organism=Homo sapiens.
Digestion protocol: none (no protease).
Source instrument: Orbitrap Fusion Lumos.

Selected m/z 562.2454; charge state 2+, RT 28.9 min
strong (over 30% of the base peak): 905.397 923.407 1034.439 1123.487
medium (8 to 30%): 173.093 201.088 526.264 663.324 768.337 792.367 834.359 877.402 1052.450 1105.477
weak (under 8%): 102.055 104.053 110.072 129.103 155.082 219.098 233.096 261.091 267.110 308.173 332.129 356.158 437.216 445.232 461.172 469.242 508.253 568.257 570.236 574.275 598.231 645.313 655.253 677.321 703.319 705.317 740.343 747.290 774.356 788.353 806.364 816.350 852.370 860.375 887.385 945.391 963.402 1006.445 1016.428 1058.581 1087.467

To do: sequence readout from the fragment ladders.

Precursor (2+) at m/z 562.2454: neutral mass 1122.476 Da.

From the C-terminus, the y series, with water plus one proton (19.018) as its origin:
y2 219.098: +200.080 = a gap (could be A + E, or C + P, in either order)
y3 356.158: +137.060 = H
y4 469.242: +113.084 = L/I
y5 526.264: +57.022 = G
y6 663.324: +137.060 = H
y7 792.367: +129.043 = E
y8 923.407: +131.040 = M
y9 1052.450: +129.043 = E
Subtract the last y ion from the whole peptide (MH+): 71.03 = A

Stepping through the b ions from the N-terminus, beginning from a proton (1.007):
b2 201.088: +200.081 = a gap (could be A + E, or C + P, in either order)
b3 332.129: +131.041 = M
b4 461.172: +129.043 = E
b5 598.231: +137.059 = H
b6 655.253: +57.022 = G
b7 768.337: +113.084 = L/I
b8 905.397: +137.060 = H
b9 1034.439: +129.042 = E
Delta (MH+ - H2O - last b): 71.03 = A

Spectrum assigned to AEMEHGLHEA (calc. 1122.476 Da). Note that the steps do not separate L from I.

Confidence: confident
Peak assignments:
  219.10 y2
  356.16 y3
  469.24 y4
  526.26 y5
  663.32 y6
  792.37 y7
  923.41 y8
  1052.45 y9
  201.09 b2
  332.13 b3
  461.17 b4
  598.23 b5
  655.25 b6
  768.34 b7
  905.40 b8
  1034.44 b9
  508.25 y5-H2O
  645.31 y6-H2O
  774.36 y7-H2O
  887.39 b8-H2O
  1016.43 b9-H2O
  173.09 a2
  570.24 a5
  740.34 a7
  877.40 a8
  1006.45 a9
  1123.49 precursor
  233.10 internal EM-CO
  261.09 internal EM
  267.11 internal EH
  308.17 internal HGL
  437.22 internal EHGL
  445.23 internal HGLH
  102.06 immonium E
  104.05 immonium M
  110.07 immonium H